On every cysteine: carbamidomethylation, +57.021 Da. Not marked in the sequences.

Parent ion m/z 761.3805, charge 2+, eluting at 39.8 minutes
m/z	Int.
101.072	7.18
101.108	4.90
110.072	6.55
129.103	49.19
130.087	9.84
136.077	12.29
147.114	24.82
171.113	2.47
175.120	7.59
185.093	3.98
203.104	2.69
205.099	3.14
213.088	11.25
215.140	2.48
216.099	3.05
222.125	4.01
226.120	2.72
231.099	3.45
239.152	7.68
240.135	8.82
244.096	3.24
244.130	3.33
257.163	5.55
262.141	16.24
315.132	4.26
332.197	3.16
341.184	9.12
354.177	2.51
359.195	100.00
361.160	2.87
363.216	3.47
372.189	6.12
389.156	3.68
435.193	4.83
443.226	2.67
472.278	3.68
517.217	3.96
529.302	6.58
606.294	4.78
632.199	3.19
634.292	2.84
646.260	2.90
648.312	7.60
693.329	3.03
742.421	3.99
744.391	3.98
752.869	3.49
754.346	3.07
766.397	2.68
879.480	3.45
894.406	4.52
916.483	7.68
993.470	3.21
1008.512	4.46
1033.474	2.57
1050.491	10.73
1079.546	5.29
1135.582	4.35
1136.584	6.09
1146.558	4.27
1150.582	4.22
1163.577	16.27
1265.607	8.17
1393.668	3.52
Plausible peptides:
1) KQDAYSSNVGIPDK [highly likely, 90%]
PTMs: none
Calculated monoisotopic mass: 1520.7471 Da
Intensity explained: 82%
Protein: Coatomer subunit gamma (SEC21, A0A1D8PDE3)
Position in protein: 8-21
Peaks accounted for: 101.07 (immonium Q), 101.11 (a(1)), 129.10 (y(1)-18), 130.09 (y(1)-17), 136.08 (immonium Y), 147.11 (y(1)), 171.11 (internal-GI), 185.09 (internal-PD-28), 213.09 (internal-PD), 216.10 (internal-QD-28), 239.15 (b(2)-18), 240.14 (b(2)-17), 244.10 (internal-QD), 244.13 (y(2)-18), 257.16 (b(2)), 262.14 (y(2)), 315.13 (internal-QDA), 341.18 (y(3)-18), 354.18 (b(3)-18), 359.20 (y(3)), 372.19 (b(3)), 443.23 (b(4)), 472.28 (y(4)), 529.30 (y(5)), 606.29 (b(5)), 693.33 (b(6)), 742.42 (y(7)), 752.87 (prec-17^2), 894.41 (b(8)), 916.48 (y(9)), 993.47 (b(9)), 1033.47 (b(10)-17), 1050.49 (b(10)), 1079.55 (y(10)), 1135.58 (a(11)), 1136.58 (a(11) isotope), 1146.56 (b(11)-17), 1150.58 (y(11)), 1163.58 (b(11)), 1265.61 (y(12)), 1393.67 (y(13))

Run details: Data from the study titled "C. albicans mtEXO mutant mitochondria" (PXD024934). This sample is of Candida albicans origin. Isolated mitochondria; filter-aided sample preparation with trypsin digestion on 30 kDa spin filters; LC-MS/MS on an LTQ Orbitrap Elite. Recorded for this sample: material: isolated mitochondria; extract: FASP trypsin digest. Protein digestion was performed with trypsin. Instrument: LTQ Orbitrap Elite, HCD.